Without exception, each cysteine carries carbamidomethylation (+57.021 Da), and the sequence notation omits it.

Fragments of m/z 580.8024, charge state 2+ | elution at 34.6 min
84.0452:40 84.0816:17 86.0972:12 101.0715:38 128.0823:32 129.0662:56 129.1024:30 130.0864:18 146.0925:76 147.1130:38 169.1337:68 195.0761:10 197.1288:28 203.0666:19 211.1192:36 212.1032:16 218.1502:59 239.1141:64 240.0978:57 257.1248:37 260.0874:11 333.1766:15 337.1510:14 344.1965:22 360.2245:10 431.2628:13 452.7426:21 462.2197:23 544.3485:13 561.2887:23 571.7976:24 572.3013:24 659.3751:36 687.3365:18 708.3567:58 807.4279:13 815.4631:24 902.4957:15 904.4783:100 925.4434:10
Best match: QQPVFVEDAK
Confidence: secure
PTMs: none | Monoisotopic mass: 1159.5873 Da | Precursor mass error: +2.5 ppm | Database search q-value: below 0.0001
Peak assignments:
84.0452 40 immonium E-H2O
84.0816 17 immonium K-NH3
86.0972 12 unassigned
101.0715 38 a1
128.0823 32 unassigned
129.0662 56 unassigned
129.1024 30 y1-H2O
130.0864 18 y1-NH3
146.0925 76 unassigned
147.1130 38 y1
169.1337 68 int PV-CO
195.0761 10 unassigned
197.1288 28 int PV
203.0666 19 unassigned
211.1192 36 unassigned
212.1032 16 unassigned
218.1502 59 y2
239.1141 64 b2-H2O
240.0978 57 b2-NH3
257.1248 37 b2
260.0874 11 unassigned
333.1766 15 y3
337.1510 14 b3-NH3
344.1965 22 int PVF
360.2245 10 unassigned
431.2628 13 unassigned
452.7426 21 y8²⁺
462.2197 23 y4
544.3485 13 unassigned
561.2887 23 y5
571.7976 24 prec-H2O²⁺
572.3013 24 prec-H2O²⁺ isotope
659.3751 36 unassigned
687.3365 18 int PVFVED
708.3567 58 y6
807.4279 13 y7
815.4631 24 unassigned
902.4957 15 unassigned
904.4783 100 y8
925.4434 10 b8-H2O
Likely also present: SDGSGVDLANVK (2+), giving 203.07 (b2), 260.09 (b3), 360.22 (y3), 431.26 (y4), 544.35 (y5), 659.38 (y6), 815.46 (y8), 902.50 (y9)

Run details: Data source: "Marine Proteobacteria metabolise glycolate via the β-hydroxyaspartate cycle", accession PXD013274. Species: Paracoccus denitrificans PD1222. The study asks how marine Proteobacteria assimilate glyoxylate derived from glycolate, and proposes the β-hydroxyaspartate cycle. The proteome of Paracoccus denitrificans grown on glycolate was compared with growth on succinate, with four replicate cultures per carbon source. Sample details: strain: PD1222; material: cells; time: mid-exponential phase; extract: SDS lysate, tryptic peptides (SP3). The protease used was trypsin. Spectra were acquired on Q Exactive.